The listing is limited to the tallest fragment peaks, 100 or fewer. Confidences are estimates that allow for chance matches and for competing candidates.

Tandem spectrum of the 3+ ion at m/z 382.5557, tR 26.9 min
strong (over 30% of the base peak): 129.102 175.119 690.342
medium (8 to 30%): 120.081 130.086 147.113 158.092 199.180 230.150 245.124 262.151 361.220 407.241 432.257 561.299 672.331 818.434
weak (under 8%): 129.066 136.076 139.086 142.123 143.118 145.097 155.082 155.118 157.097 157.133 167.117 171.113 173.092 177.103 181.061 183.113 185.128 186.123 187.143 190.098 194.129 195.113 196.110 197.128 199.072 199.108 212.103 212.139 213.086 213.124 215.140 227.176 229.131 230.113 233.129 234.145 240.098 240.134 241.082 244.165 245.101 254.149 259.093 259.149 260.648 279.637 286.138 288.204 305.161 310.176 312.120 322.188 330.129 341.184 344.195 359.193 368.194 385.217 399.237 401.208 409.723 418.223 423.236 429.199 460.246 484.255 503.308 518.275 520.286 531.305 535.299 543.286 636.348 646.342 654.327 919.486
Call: LITKEEAVSR
Posterior probability: 99%
Molecular formula: C49H88N14O17
Theoretical neutral mass: 1144.6452 Da
Share of listed intensity explained: 51%
Source protein: Pyruvate, phosphate dikinase (ppdK, Q73MK7)
Residues: 373-382
Organism: Treponema denticola
Peak assignments:
ion	m/z
y1	175.119
y2	262.151
y3	361.220
y4	432.257
y5	561.299
y6	690.342
y7	818.434
y7++	409.723
y8	919.486
y8++	460.246
b2	227.176
y1-NH3	158.092
y2-NH3	245.124
y3-NH3	344.195
y5-H2O	543.286
y6-H2O	672.331
y7-NH3++	401.208
a2	199.180
int. AV-CO	143.118
int. AV	171.113
int. IT-CO	187.143
int. IT-H2O	197.128
int. TK-H2O	212.139
int. IT	215.140
int. TK	230.150
int. EE-H2O	241.082
int. EE	259.093
int. EEA-H2O	312.120
int. EEA	330.129
int. TKE-H2O	341.184
int. TKE	359.193
int. EEAV	429.199

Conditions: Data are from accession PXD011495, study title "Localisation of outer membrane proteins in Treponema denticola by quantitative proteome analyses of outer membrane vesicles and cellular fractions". The biological material was derived from Treponema denticola ATCC 35405. The sample: strain: ATCC 35405. The proteins underwent trypsin digestion. The mass spectrometer was Q Exactive.